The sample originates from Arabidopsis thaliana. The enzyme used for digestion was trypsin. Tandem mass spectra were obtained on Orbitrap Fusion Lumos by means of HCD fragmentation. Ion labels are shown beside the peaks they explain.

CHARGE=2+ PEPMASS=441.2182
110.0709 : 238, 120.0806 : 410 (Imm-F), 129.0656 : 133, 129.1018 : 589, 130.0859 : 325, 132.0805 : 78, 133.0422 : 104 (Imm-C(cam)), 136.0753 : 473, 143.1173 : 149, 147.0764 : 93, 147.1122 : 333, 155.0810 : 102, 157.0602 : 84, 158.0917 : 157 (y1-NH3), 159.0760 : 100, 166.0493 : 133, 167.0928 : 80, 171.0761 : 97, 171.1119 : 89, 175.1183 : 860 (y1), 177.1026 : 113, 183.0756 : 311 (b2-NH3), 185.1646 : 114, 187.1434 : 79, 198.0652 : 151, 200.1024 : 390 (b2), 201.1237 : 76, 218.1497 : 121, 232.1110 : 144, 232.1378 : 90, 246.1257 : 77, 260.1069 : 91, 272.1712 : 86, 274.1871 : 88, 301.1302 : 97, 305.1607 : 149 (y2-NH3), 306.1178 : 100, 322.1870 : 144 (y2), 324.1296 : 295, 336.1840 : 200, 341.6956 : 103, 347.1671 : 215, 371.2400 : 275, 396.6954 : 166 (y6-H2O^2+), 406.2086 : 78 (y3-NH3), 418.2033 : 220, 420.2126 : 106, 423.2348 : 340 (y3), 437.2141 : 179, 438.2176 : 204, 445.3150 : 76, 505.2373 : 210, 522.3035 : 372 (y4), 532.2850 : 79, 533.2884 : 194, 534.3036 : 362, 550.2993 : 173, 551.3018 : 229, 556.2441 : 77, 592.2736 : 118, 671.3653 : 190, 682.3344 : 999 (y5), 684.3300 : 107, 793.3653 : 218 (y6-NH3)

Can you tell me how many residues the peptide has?
The peptide has 7 residues.

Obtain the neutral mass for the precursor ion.
Neutral mass = 2 × (m/z − 1.00728) = 880.422 Da.

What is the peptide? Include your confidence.
1. AQC[Carbamidomethyl]VTFR: very high

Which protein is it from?
Peroxidase 67 (PER67, Q9LVL2), residues 194 to 200 (not unique: other genes encoding it, 1).

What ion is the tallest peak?
mz=682.3344; ion=y5; description=the last 5 residues (CVTFR), charge 1+